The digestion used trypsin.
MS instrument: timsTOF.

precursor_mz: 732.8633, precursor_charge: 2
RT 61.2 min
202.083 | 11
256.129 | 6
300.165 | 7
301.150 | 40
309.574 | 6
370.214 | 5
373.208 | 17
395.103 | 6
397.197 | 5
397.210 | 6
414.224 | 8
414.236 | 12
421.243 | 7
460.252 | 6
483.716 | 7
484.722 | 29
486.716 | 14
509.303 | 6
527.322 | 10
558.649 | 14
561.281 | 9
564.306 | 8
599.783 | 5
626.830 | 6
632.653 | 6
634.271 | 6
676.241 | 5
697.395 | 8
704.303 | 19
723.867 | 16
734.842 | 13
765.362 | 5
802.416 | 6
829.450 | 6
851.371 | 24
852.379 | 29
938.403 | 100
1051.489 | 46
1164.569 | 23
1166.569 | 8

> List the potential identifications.
SNVLLSFDDTPEK (0.99)

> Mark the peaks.
202.083	b(2)
301.150	b(3)
373.208	y(3)
397.210	b(4)-NH3
414.236	b(4)
509.303	b(5)-H2O
527.322	b(5)
704.303	y(6)
723.867	parent-H2O(2+)
851.371	y(7)
938.403	y(8)
1051.489	y(9)
1164.569	y(10)

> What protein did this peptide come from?
Tuberin (TSC2, A0A3Q1MMP5), residues 918 to 930.